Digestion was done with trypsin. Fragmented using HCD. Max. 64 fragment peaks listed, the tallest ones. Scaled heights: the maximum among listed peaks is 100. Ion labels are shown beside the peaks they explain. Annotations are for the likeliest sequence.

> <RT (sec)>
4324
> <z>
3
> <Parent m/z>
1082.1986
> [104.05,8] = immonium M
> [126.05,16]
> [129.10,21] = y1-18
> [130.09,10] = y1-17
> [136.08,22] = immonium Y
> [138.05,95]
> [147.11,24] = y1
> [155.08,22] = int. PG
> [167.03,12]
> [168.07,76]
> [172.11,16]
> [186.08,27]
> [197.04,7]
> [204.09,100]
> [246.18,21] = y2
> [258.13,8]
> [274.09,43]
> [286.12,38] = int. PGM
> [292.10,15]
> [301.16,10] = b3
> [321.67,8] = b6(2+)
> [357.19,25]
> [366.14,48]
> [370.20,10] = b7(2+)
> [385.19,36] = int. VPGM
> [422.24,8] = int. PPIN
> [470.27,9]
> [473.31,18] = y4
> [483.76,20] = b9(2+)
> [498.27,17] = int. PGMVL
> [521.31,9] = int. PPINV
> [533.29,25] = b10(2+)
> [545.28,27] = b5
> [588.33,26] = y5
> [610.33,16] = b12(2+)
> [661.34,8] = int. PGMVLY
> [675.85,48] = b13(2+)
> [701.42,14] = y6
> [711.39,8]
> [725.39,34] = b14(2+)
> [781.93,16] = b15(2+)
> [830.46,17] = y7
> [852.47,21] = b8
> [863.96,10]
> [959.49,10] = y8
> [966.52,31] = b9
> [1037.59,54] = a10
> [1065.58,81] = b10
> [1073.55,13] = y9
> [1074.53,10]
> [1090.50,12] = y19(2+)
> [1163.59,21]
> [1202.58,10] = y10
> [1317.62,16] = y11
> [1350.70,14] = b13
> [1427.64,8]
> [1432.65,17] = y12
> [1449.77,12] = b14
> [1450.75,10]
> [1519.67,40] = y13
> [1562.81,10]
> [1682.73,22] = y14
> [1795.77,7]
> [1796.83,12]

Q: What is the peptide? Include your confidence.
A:
- SGRPFPPINVPGMVLYSDDENEEIDNIVK: confident

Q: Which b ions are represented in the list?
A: b3, b5, b6, b7, b8, b9, b10, b12, b13, b14 and b15.

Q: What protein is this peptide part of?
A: Fibrous sheath-interacting protein 2 (FSIP2, Q5CZC0), residues 985 to 1013.